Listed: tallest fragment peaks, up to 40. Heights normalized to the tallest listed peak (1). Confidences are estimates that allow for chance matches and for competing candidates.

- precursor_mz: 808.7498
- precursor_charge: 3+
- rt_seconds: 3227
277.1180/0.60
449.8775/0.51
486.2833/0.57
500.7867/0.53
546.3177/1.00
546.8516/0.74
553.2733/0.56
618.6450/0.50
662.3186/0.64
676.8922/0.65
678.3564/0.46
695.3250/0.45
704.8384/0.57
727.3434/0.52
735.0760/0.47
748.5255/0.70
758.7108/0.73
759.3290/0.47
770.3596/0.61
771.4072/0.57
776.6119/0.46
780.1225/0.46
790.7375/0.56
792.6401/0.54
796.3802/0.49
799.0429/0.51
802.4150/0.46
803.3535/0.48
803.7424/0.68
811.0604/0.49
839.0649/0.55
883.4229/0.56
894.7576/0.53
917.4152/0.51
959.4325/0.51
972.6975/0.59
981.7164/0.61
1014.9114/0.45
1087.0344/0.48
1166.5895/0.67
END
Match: LRETINEYFEENNLLAQSIK
Estimated probability: 60%
Measured neutral mass: 2423.228 Da
Peak identities: 546.3177 [y_5], 500.7867 [y_9(2+)], 1166.5895 [b_9], 883.4229 [b_14(2+)]

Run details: Biological source: Candidatus Lokiarchaeum ossiferum. The sample: material: formaldehyde-crosslinked cell lysate; treatment: anti-Lokiactin antibody pull-down; extract: immunoprecipitation, on-bead digest. The digestion used trypsin. The spectra were recorded on timsTOF HT.